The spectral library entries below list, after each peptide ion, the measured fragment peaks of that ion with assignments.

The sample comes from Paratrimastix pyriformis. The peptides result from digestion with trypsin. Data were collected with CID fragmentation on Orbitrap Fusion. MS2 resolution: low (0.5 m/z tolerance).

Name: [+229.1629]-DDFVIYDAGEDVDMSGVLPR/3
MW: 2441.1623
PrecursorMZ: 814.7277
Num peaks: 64
272.19 298 y2
273.04 40
385.31 465 y3
386.28 111 y3 13C
488.15 54
541.39 248 y5
542.39 63 y5 13C
584.75 113
613.48 65
628.30 159 y6
629.24 60 y6 13C
632.84 64
641.88 39
651.13 39
677.94 81 b10++
698.04 48
706.41 187 b4
707.35 62 b4 13C
735.48 70 b11++
759.16 71
760.28 44
767.09 41
772.29 56
779.11 45
784.73 103 b12++
785.40 156
797.18 91
798.27 84
803.65 145
819.42 155 b5
820.42 58 b5 13C
842.50 86 b13++
874.26 130
875.03 70
875.74 50
883.80 42
886.40 49
908.10 267 b14++
942.87 40
951.85 282 b15++
960.73 40
971.33 284
979.79 52
980.47 90
982.45 134 b6
983.34 83 b6 13C
1015.85 43
1020.61 81 b17-H2O++
1026.09 46
1029.35 219 b17++
1030.06 999
1077.64 68
1086.35 486 b18++
1087.25 98
1088.40 79
1090.98 51
1097.55 57 b7
1098.38 43 b7 13C
1168.70 100 b8
1169.57 55 b8 13C
1189.50 40
1354.65 48 b10
1395.80 44
1568.74 46 b12
Confidence: 0.99

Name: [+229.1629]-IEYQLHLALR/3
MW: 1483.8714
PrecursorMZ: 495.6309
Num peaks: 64
175.14 63 y1
185.18 43
223.21 31
230.43 34
251.20 65
286.00 28
288.29 82 y2
292.13 47
305.25 342 y5++
305.90 68
318.25 30
359.26 313 y3
360.29 49 y3 13C
361.83 118 y6++
376.32 40
382.34 99 b4++
403.91 35
417.27 62
429.93 24
458.06 50
461.22 30
464.89 30
472.32 999 y4 or b2
473.35 202
478.03 35
480.63 31
482.11 29
484.38 51
485.21 51
486.58 46
487.35 40
490.05 353 prec-H2O+++
507.38 458 y8++ or b6++
525.80 31
530.38 61
550.09 23
555.85 28
563.84 127 b7++
571.20 34
572.01 23
574.03 66
580.13 31
599.44 184 b8++
609.45 578 y5
610.51 112 y5 13C
619.38 78
628.00 24
635.33 205 b3
636.33 39 b3 13C
642.35 30
643.32 39
652.43 103
655.88 53
657.09 26
664.59 65
665.55 57
722.40 147 y6
723.35 75 y6 13C
763.36 334 b4
764.39 75 b4 13C
806.51 122
859.48 22
876.58 422 b5
877.78 141
Confidence: 0.99